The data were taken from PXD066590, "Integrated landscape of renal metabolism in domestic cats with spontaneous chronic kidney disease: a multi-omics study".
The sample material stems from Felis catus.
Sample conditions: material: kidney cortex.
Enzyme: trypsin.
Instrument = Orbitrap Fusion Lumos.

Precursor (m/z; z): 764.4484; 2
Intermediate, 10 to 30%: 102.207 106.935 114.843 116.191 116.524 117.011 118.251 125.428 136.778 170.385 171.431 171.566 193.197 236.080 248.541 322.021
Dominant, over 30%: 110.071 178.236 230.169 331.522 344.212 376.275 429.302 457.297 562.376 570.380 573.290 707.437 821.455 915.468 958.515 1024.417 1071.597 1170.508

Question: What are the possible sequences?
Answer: (tmt)-NIIHGSDSVK(tmt)
Confidence: 99%

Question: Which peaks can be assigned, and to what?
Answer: 376.275 y(1); 562.376 y(3); 821.455 y(6); 958.515 y(7); 1071.597 y(8); 344.212 b(1); 457.297 b(2); 570.380 b(3); 707.437 b(4); 429.302 a(2); 110.071 imm H; 230.169 intact tag

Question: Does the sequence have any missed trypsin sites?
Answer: Missed cleavages: none.

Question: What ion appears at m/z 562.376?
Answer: The m/z 562.376 peak is y(3), meaning the last 3 residues (SVK), charge 1+.